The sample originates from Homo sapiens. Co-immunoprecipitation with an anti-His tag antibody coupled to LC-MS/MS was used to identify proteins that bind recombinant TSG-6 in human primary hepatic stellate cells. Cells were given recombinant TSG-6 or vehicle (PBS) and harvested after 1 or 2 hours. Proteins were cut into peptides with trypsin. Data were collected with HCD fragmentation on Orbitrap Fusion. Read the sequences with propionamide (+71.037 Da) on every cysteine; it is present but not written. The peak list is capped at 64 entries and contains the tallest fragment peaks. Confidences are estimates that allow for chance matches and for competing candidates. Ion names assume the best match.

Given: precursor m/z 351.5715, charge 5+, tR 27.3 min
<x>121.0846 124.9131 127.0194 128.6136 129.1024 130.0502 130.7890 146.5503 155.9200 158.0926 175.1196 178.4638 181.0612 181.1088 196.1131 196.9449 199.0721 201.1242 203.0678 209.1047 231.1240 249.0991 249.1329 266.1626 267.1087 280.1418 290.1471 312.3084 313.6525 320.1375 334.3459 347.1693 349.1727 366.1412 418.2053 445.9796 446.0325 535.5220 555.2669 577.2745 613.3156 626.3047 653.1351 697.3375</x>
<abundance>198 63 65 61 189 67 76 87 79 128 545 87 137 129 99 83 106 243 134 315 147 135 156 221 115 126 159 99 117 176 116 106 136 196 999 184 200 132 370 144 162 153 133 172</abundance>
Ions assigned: 175.1196 -> y1; 290.1471 -> y2; 418.2053 -> y3; 555.2669 -> y4; 626.3047 -> y5; 313.6525 -> y5 2+; 697.3375 -> y6; 349.1727 -> y6 2+; 266.1626 -> b2; 613.3156 -> b5; 158.0926 -> y1-NH3; 249.1329 -> b2-NH3; 181.1088 -> int(AH-CO); 203.0678 -> int(SD); 209.1047 -> int(AH); 249.0991 -> int(HE-H2O); 267.1087 -> int(HE); 280.1418 -> int(AAH)
Candidates:
1. KHEAFESDLAAHQDR: 99%
Modifications: none
Elemental formula: C74H112N24O26
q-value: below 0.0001
Precursor neutral mass: 1752.821 Da
Stretches of unproven order: K1-H2, E3-F5, E6-L9